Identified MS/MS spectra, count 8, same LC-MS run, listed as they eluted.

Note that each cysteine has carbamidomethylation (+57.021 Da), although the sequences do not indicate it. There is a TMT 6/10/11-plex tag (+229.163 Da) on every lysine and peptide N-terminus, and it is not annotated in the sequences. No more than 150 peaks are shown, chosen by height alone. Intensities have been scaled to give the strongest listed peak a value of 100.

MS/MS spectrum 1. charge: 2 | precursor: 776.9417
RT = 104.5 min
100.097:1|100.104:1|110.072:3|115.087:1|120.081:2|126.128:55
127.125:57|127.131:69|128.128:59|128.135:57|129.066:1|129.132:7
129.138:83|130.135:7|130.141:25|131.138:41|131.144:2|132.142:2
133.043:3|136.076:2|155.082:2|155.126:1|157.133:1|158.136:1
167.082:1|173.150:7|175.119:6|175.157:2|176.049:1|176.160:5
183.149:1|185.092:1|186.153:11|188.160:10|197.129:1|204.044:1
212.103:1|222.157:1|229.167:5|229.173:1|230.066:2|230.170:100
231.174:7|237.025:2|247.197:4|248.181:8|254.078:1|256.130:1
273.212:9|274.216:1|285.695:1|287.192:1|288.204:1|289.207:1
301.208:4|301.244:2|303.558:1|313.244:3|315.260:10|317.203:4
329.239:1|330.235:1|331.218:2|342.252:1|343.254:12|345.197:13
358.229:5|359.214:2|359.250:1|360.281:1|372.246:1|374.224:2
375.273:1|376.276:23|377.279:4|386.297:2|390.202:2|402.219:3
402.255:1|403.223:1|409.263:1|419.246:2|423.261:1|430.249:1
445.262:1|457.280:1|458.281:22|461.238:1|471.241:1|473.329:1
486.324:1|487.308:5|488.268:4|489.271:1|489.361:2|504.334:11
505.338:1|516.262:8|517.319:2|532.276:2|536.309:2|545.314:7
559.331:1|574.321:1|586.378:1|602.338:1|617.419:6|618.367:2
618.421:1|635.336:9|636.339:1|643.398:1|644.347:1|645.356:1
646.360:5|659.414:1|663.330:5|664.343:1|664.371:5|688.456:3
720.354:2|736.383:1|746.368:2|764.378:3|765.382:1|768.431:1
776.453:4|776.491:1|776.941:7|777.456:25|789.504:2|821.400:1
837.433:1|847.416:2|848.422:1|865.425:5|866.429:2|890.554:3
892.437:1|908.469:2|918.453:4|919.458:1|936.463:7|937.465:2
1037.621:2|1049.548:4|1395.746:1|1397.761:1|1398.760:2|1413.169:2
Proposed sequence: DGNFTTAIQK
Match probability: 99%
Peak labels:
- y(1) +K, 376.28
- y(2) +Q, 504.33
- y(3) +I, 617.42
- y(4) +A, 688.46
- y(5) +T, 789.50
- y(6) +T, 890.55
- y(7) +F, 1037.62
- b(1) +D, 345.20
- b(2) +G, 402.22
- b(3) +N, 516.26
- b(4) +F, 663.33
- b(5) +T, 764.38
- b(6) +T, 865.43
- b(7) +A, 936.46
- b(8) +I, 1049.55
- y(1)-NH3, 359.25
- y(2)-H2O, 486.32
- y(2)-NH3, 487.31
- b(5)-H2O, 746.37
- b(6)-H2O, 847.42
- b(7)-H2O, 918.45
- a(1), 317.20
- a(2), 374.22
- a(3), 488.27
- a(4), 635.34
- a(5), 736.38
- a(6), 837.43
- a(7), 908.47
- precursor-NH3^2, 768.43
- precursor^2, 776.94
- imm. F, 120.08
- tag ion, 230.17
- reporter, 126.13
- reporter, 127.13
- reporter, 127.13
- reporter, 128.13
- reporter, 128.14
- reporter, 129.13
- reporter, 129.14
- reporter, 130.14
- reporter, 130.14
- reporter, 131.14
- reporter, 131.14
- reporter+i, 132.14
- tag ion+i, 231.17
- y(1)+i, 377.28
- b(2)+i, 403.22
- a(3)+i, 489.27
- y(2)+i, 505.34
- y(3)+i, 618.42
- a(4)+i, 636.34
- b(5)+i, 765.38
- b(6)-H2O+i, 848.42
- b(6)+i, 866.43
- b(7)-H2O+i, 919.46
- b(7)+i, 937.47

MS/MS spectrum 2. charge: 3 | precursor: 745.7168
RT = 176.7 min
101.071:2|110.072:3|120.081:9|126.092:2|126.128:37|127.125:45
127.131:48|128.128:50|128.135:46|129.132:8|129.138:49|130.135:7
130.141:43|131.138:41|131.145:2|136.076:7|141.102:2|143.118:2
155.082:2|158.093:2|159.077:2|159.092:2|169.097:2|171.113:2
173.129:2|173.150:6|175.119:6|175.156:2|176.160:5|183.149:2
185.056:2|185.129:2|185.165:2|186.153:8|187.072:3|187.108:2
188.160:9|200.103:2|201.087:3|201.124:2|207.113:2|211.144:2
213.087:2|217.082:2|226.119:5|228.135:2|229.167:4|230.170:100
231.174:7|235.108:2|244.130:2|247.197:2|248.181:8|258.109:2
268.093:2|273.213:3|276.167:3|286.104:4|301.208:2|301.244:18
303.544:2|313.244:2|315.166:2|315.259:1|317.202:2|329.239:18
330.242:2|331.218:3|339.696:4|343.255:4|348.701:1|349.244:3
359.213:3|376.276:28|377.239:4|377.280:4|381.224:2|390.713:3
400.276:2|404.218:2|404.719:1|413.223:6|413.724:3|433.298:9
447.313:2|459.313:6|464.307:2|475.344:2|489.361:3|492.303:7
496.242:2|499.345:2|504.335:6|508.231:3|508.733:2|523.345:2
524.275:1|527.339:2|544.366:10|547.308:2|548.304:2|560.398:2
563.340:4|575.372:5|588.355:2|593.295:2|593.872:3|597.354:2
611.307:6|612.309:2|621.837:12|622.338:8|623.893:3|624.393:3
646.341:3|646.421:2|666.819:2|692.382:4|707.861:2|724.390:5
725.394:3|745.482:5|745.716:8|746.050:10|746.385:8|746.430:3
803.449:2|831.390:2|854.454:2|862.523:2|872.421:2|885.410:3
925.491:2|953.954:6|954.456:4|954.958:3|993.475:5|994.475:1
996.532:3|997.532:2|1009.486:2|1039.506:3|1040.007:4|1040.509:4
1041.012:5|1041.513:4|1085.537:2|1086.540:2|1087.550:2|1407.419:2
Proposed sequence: VYAEEGDFVAAAGEAAGK + a sodium ion in place of a proton (+21.982 Da) (site open)
Match probability: 90%
Peak labels:
- y(1) +K, 376.28
- y(2) +G, 433.30
- y(3) +A, 504.34
- y(4) +A, 575.37
- y(7) +AGE(na), 854.45
- y(8) +A, 925.49
- y(9) +A, 996.53
- y(10)^2 +V, 548.30
- y(11)^2 +F, 621.84
- y(13)^2 +GD, 707.86
- y(16)^2 +AEE, 872.42
- y(17)^2 +Y, 953.95
- b(1) +V, 329.24
- b(2) +Y, 492.30
- b(3) +A, 563.34
- b(4) +E, 692.38
- b(7) +EGD, 993.48
- a(1), 301.24
- a(2), 464.31
- precursor^3, 745.72
- int AAG, 200.10
- imm. F, 120.08
- imm. Y, 136.08
- tag ion, 230.17
- reporter, 126.13
- reporter, 127.13
- reporter, 127.13
- reporter, 128.13
- reporter, 128.14
- reporter, 129.13
- reporter, 129.14
- reporter, 130.14
- reporter, 130.14
- reporter, 131.14
- reporter, 131.15
- tag ion+i, 231.17
- b(1)+i, 330.24
- y(1)+i, 377.28
- y(11)^2+i, 622.34
- precursor^3+i, 746.05
- precursor^3+2i, 746.39
- y(17)^2+i, 954.46
- y(17)^2+2i, 954.96
- b(7)+i, 994.48
- y(9)+i, 997.53

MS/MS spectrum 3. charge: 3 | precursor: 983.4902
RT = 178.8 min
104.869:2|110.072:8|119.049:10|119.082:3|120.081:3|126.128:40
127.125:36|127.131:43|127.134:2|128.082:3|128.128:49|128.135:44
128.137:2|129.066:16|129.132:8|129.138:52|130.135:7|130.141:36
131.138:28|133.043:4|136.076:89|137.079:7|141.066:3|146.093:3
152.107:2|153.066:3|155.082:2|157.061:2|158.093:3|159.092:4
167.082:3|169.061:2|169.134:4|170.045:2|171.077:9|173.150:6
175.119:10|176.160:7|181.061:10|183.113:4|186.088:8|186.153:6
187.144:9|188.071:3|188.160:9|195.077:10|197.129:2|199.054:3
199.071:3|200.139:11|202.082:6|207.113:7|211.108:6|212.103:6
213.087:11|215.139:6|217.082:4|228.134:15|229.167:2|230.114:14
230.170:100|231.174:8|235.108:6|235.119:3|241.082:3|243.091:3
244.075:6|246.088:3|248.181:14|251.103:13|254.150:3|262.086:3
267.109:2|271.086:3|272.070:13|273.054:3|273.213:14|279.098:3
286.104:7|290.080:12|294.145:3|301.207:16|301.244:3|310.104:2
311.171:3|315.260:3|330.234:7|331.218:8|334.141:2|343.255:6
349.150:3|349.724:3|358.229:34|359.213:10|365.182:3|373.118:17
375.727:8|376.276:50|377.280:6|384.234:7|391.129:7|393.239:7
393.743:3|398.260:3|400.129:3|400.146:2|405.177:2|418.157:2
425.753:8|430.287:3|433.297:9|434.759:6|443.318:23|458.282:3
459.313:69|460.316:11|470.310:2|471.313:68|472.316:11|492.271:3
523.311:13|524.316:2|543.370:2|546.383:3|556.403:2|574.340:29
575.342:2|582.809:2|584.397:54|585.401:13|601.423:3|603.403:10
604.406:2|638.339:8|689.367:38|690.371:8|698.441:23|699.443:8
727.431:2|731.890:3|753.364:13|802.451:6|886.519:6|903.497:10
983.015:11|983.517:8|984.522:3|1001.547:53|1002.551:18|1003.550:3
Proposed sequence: AGILNSTDYANLTQCETIDDM(ox)K as its M+1 isotope
Match probability: 99%
Peak labels:
- y(1) +K, 376.28
- y(2) +M(ox), 523.31
- y(3) +D, 638.34
- y(4) +D, 753.36
- b(1) +A, 301.21
- b(2) +G, 358.23
- b(3) +I, 471.31
- b(4) +L, 584.40
- b(5) +N, 698.44
- b(7) +ST, 886.52
- b(8) +D, 1001.55
- y(2)-CH4SO, 459.31
- y(3)-CH4SO, 574.34
- y(4)-CH4SO, 689.37
- y(5)-CH4SO, 802.45
- y(6)-CH4SO, 903.50
- a(1), 273.21
- a(2), 330.23
- a(3), 443.32
- a(4), 556.40
- int YAN, 349.15
- int CET-H2O, 373.12
- int CET, 391.13
- int NSTD, 418.16
- imm. C(cam), 133.04
- imm. Y, 136.08
- tag ion, 230.17
- reporter, 126.13
- reporter, 127.13
- reporter, 127.13
- reporter, 127.13
- reporter, 128.13
- reporter, 128.14
- reporter, 128.14
- reporter, 129.13
- reporter, 129.14
- reporter, 130.14
- reporter, 130.14
- reporter, 131.14
- imm. Y+i, 137.08
- tag ion+i, 231.17
- y(1)+i, 377.28
- y(2)-CH4SO+i, 460.32
- b(3)+i, 472.32
- y(2)+i, 524.32
- y(3)-CH4SO+i, 575.34
- b(4)+i, 585.40
- y(4)-CH4SO+i, 690.37
- b(5)+i, 699.44
- b(8)+i, 1002.55
- b(8)+2i, 1003.55

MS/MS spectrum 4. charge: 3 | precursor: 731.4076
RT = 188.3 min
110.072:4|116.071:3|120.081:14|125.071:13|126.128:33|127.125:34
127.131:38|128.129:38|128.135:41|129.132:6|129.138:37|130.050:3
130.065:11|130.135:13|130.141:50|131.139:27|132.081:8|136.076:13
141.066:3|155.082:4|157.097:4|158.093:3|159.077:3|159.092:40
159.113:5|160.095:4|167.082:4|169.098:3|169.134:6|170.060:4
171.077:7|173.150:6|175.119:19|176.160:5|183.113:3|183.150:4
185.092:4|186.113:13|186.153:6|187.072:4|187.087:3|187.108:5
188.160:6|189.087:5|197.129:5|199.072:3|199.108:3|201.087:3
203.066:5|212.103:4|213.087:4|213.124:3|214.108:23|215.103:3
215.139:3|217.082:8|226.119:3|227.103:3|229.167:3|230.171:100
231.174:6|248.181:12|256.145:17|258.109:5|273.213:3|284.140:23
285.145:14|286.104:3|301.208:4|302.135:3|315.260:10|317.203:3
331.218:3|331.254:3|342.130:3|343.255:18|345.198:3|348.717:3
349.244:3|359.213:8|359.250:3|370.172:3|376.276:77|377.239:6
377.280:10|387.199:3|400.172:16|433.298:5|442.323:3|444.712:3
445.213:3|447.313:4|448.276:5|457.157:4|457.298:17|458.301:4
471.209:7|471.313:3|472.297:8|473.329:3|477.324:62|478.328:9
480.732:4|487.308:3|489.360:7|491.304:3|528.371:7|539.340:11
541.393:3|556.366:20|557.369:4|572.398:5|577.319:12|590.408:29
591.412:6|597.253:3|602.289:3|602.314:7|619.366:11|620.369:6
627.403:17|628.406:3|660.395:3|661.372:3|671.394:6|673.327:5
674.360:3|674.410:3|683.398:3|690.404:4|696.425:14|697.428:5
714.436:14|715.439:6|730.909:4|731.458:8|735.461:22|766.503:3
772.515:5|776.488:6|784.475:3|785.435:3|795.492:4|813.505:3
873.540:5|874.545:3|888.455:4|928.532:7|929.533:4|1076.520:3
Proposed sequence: INVASVDTSDSPWLTK as its M+1 isotope
Match probability: 99%
Peak labels:
- y(1) +K, 376.28
- y(2) +T, 477.32
- y(3) +L, 590.41
- y(4) +W, 776.49
- y(5) +P, 873.54
- b(1) +I, 343.26
- b(2) +N, 457.30
- b(3) +V, 556.37
- b(4) +A, 627.40
- b(5) +S, 714.44
- b(6) +V, 813.51
- b(7) +D, 928.53
- y(1)-NH3, 359.25
- y(3)-H2O, 572.40
- b(3)-NH3, 539.34
- b(5)-H2O, 696.43
- b(6)-H2O, 795.49
- a(1), 315.26
- a(3), 528.37
- int SVD, 302.14
- imm. W, 159.09
- tag ion, 230.17
- reporter, 126.13
- reporter, 127.13
- reporter, 127.13
- reporter, 128.13
- reporter, 128.14
- reporter, 129.13
- reporter, 129.14
- reporter, 130.14
- reporter, 130.14
- reporter, 131.14
- imm. W+i, 160.10
- tag ion+i, 231.17
- y(1)+i, 377.28
- b(2)+i, 458.30
- y(2)+i, 478.33
- b(3)+i, 557.37
- y(3)+i, 591.41
- b(4)+i, 628.41
- b(5)-H2O+i, 697.43
- b(5)+i, 715.44
- y(5)+i, 874.55
- b(7)+i, 929.53

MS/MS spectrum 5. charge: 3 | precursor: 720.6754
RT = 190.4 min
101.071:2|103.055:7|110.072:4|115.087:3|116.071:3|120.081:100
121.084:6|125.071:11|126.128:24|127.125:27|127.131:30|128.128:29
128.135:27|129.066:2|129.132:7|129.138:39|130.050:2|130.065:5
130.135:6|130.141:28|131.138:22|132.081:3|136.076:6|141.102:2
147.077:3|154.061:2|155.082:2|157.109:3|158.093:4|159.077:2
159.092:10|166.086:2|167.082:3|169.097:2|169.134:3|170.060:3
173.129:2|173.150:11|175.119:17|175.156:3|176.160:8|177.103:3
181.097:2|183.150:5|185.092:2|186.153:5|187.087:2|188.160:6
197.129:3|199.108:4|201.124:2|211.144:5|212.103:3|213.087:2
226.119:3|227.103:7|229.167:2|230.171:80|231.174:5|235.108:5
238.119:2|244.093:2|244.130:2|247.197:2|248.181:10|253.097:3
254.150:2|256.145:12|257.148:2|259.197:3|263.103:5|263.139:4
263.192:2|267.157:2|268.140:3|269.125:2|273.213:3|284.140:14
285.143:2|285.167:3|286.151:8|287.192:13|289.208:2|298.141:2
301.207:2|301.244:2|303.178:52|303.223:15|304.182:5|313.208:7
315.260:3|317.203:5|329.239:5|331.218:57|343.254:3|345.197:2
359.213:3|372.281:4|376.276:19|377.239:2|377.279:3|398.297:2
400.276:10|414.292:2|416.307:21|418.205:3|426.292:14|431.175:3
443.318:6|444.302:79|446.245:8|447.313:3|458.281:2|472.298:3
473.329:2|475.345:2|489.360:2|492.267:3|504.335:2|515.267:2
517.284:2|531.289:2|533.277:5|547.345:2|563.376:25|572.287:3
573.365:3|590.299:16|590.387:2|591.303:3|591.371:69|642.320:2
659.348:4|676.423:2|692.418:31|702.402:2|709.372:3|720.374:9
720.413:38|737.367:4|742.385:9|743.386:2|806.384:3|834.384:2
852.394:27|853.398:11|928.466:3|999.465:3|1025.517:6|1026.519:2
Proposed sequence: SESGFDFAPWM(ox)QIDQR as its M+1 isotope
Match probability: 99%
Peak labels:
- y(1) +R, 175.12
- y(2) +Q, 303.18
- y(3) +D, 418.21
- y(4) +I, 531.29
- y(5) +Q, 659.35
- y(6) +M(ox), 806.38
- b(1) +S, 317.20
- b(2) +E, 446.25
- b(3) +S, 533.28
- b(4) +G, 590.30
- b(5) +F, 737.37
- b(6) +D, 852.39
- b(7) +F, 999.47
- y(1)-H2O, 157.11
- y(1)-NH3, 158.09
- y(2)-H2O, 285.17
- y(2)-NH3, 286.15
- y(5)-NH3, 642.32
- y(6)-CH4SO, 742.39
- y(7)-CH4SO, 928.47
- y(8)-CH4SO, 1025.52
- b(3)-H2O, 515.27
- b(4)-H2O, 572.29
- b(6)-H2O, 834.38
- a(1), 289.21
- a(5), 709.37
- int PWM(ox), 431.18
- imm. Q, 101.07
- imm. F, 120.08
- imm. W, 159.09
- tag ion, 230.17
- reporter, 126.13
- reporter, 127.13
- reporter, 127.13
- reporter, 128.13
- reporter, 128.14
- reporter, 129.13
- reporter, 129.14
- reporter, 130.14
- reporter, 130.14
- reporter, 131.14
- imm. F+i, 121.08
- tag ion+i, 231.17
- y(2)+i, 304.18
- b(4)+i, 591.30
- y(6)-CH4SO+i, 743.39
- b(6)+i, 853.40
- y(8)-CH4SO+i, 1026.52

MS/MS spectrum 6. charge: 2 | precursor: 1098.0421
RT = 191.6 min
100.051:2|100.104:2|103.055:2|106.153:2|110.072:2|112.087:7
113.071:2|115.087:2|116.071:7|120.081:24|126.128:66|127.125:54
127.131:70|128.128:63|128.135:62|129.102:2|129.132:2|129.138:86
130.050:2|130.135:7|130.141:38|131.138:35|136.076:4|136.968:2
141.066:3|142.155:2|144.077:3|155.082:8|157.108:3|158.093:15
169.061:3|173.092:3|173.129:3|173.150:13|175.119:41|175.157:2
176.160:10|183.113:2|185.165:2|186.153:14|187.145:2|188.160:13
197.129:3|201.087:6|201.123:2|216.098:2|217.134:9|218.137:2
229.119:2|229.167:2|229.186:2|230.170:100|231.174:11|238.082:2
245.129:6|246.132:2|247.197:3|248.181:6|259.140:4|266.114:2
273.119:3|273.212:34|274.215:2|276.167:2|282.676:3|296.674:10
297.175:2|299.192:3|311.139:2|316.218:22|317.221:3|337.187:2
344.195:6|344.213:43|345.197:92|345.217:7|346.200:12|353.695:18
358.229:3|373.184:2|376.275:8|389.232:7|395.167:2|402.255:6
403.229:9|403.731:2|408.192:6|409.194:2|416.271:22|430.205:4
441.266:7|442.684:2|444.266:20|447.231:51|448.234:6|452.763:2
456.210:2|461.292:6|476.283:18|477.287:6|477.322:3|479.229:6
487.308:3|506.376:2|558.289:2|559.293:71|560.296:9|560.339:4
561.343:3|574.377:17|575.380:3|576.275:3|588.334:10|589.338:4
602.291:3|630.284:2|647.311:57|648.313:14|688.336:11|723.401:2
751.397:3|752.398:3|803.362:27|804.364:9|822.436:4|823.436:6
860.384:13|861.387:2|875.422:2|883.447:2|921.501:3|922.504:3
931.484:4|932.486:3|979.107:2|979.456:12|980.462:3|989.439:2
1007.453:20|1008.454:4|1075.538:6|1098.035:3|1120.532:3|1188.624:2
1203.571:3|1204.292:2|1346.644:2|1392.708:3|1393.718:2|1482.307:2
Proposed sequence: DVDEDGFITVLDAEGNTR
Match probability: 99%
Peak labels:
- y(1) +R, 175.12
- y(2) +T, 276.17
- y(4) +GN, 447.23
- y(5) +E, 576.28
- y(6) +A, 647.31
- y(8) +LD, 875.42
- y(10) +TV, 1075.54
- y(11) +I, 1188.62
- y(13) +GF, 1392.71
- b(1) +D, 345.20
- b(2) +V, 444.27
- b(3) +D, 559.29
- b(4) +E, 688.34
- b(5) +D, 803.36
- b(6) +G, 860.38
- b(7) +F, 1007.45
- b(8) +I, 1120.53
- y(1)-H2O, 157.11
- y(1)-NH3, 158.09
- y(2)-NH3, 259.14
- y(3)-NH3, 373.18
- y(4)-NH3, 430.21
- y(6)-NH3, 630.28
- b(7)-H2O, 989.44
- b(9)-H2O, 1203.57
- a(2), 416.27
- a(7), 979.46
- precursor^2, 1098.04
- int AE-CO, 173.09
- int TV-CO, 173.13
- int TV-H2O, 183.11
- int AE, 201.09
- int TV, 201.12
- int NT, 216.10
- int LD, 229.12
- int GNT, 273.12
- imm. R-NH3, 112.09
- imm. F, 120.08
- tag ion, 230.17
- reporter, 126.13
- reporter, 127.13
- reporter, 127.13
- reporter, 128.13
- reporter, 128.14
- reporter, 129.13
- reporter, 129.14
- reporter, 130.14
- reporter, 130.14
- reporter, 131.14
- tag ion+i, 231.17
- b(1)+i, 346.20
- y(4)+i, 448.23
- b(3)+i, 560.30
- y(6)+i, 648.31
- b(5)+i, 804.36
- b(6)+i, 861.39
- a(7)+i, 980.46
- b(7)+i, 1008.45
- y(13)+i, 1393.72

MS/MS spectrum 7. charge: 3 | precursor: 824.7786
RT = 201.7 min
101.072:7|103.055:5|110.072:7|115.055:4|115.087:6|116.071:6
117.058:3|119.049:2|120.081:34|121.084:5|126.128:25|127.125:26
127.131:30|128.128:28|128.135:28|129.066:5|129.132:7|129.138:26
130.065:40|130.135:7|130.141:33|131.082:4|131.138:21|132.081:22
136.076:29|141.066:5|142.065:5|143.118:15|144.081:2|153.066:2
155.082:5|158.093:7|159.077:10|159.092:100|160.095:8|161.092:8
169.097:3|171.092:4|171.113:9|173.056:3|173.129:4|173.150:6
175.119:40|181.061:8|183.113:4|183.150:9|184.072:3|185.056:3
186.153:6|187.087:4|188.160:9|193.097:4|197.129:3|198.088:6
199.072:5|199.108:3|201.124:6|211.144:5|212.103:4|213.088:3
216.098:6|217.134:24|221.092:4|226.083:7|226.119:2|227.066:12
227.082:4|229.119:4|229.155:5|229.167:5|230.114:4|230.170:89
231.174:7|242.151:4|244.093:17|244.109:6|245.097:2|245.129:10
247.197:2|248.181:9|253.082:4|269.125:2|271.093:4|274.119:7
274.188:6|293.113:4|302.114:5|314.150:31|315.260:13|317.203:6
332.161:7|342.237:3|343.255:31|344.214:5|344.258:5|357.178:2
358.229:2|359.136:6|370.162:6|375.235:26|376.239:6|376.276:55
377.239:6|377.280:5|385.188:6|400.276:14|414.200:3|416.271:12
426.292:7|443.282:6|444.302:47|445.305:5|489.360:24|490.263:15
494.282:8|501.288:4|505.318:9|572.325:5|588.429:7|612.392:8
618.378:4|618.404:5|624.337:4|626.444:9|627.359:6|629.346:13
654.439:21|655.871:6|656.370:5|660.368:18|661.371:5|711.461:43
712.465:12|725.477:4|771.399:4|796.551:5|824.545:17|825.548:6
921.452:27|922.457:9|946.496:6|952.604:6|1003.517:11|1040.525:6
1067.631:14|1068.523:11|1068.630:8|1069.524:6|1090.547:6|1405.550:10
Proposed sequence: LTPLGLQDWGASGGTQGLDTVR as its M+1 isotope
Match probability: 99%
Peak labels:
- y(1) +R, 175.12
- y(2) +V, 274.19
- y(3) +T, 375.24
- y(4) +D, 490.26
- y(6) +GL, 660.37
- y(9) +GTQ, 946.50
- y(10) +G, 1003.52
- y(11) +S, 1090.55
- b(1) +L, 343.26
- b(2) +T, 444.30
- b(4) +PL, 654.44
- b(5) +G, 711.46
- b(7) +LQ, 952.60
- b(8) +D, 1067.63
- y(1)-NH3, 158.09
- y(7)-NH3, 771.40
- b(2)-H2O, 426.29
- a(1), 315.26
- a(4), 626.44
- int GAS-H2O, 198.09
- int GAS, 216.10
- int LQD, 357.18
- int DWG, 359.14
- int GLQD, 414.20
- int PLGLQD, 624.34
- imm. Q, 101.07
- imm. W, 159.09
- tag ion, 230.17
- reporter, 126.13
- reporter, 127.13
- reporter, 127.13
- reporter, 128.13
- reporter, 128.14
- reporter, 129.13
- reporter, 129.14
- reporter, 130.14
- reporter, 130.14
- reporter, 131.14
- imm. W+i, 160.10
- tag ion+i, 231.17
- b(1)+i, 344.26
- y(3)+i, 376.24
- b(2)+i, 445.31
- y(6)+i, 661.37
- b(5)+i, 712.47
- b(8)+i, 1068.63

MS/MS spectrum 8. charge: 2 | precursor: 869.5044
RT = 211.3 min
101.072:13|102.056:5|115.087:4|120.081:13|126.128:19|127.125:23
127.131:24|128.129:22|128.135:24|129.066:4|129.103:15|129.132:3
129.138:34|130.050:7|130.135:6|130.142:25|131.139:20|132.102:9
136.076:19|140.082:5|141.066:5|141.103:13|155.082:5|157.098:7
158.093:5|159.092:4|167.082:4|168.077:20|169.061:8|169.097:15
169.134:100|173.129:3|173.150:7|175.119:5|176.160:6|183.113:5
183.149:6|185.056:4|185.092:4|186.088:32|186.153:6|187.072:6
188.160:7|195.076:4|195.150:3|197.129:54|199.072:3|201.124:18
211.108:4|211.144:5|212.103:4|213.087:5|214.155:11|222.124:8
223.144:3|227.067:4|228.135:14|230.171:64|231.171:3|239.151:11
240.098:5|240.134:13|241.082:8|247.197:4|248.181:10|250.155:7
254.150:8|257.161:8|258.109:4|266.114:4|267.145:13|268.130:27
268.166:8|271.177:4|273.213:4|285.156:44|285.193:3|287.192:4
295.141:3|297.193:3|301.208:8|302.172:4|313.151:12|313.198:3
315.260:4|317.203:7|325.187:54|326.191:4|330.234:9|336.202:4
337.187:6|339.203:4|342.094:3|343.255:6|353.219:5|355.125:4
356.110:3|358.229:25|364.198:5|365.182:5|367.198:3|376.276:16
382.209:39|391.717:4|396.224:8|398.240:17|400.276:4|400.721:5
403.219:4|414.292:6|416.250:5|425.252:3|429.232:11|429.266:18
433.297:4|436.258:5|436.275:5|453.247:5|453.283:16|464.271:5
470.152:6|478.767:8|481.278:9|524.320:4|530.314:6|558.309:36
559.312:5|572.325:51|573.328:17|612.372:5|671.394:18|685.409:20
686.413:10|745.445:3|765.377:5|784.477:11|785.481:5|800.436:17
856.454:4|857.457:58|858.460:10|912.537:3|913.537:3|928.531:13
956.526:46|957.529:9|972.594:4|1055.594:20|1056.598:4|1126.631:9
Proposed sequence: QAELEGVVAPVQGVL
Match probability: 99%
Peak labels:
- y(1) +L, 132.10
- y(2) +V, 231.17
- y(4) +QG, 416.25
- y(6) +PV, 612.37
- b(1) +Q, 358.23
- b(2) +A, 429.27
- b(3) +E, 558.31
- b(4) +L, 671.39
- b(5) +E, 800.44
- b(6) +G, 857.46
- b(7) +V, 956.53
- b(8) +V, 1055.59
- b(9) +A, 1126.63
- y(4)-H2O, 398.24
- a(1), 330.23
- a(3), 530.31
- a(7), 928.53
- int VAP, 268.17
- int VQG, 285.16
- int PVQ, 325.19
- int PVQG, 382.21
- int APVQ, 396.22
- int PVQGV, 481.28
- imm. Q, 101.07
- imm. E, 102.06
- tag ion, 230.17
- reporter, 126.13
- reporter, 127.13
- reporter, 127.13
- reporter, 128.13
- reporter, 128.14
- reporter, 129.13
- reporter, 129.14
- reporter, 130.14
- reporter, 130.14
- reporter, 131.14
- int PVQ+i, 326.19
- b(3)+i, 559.31
- b(6)+i, 858.46
- b(7)+i, 957.53
- b(8)+i, 1056.60

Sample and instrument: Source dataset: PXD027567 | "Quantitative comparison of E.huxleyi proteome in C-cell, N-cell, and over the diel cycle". This sample is of Emiliania huxleyi origin. Protease for the digest: trypsin. How were the spectra acquired? On Q Exactive HF, using HCD.